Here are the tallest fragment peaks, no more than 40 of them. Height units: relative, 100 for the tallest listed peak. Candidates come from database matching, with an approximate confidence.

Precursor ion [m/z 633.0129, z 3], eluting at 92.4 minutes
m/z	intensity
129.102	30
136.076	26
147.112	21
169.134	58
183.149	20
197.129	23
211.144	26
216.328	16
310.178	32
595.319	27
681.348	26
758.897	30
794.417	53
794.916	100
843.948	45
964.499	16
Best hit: LPVALIYTRMDNSIYK - probable
Calculated mass: 1896.0179 Da | Matched intensity: 89% | Bonds covered: 5 of 15 | Source protein: NFX1-type zinc finger-containing protein 1-like (LOC113498514, A0A7E5W1E6)
Ion assignments:
mz,ion
147.112,y1+
310.178,y2+
758.897,y12++
843.948,y14++
595.319,y15+++
211.144,b2+
794.417,b14++
129.102,y1-H2O+
183.149,a2+
169.134,int. PV-CO
197.129,int. PV
136.076,imm Y
794.916,b14++ 13C

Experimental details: Sampled organism(s): Trichoplusia ni. Enzymatic digestion was performed using trypsin. Recorded with HCD fragmentation (instrument: Orbitrap Exploris 480).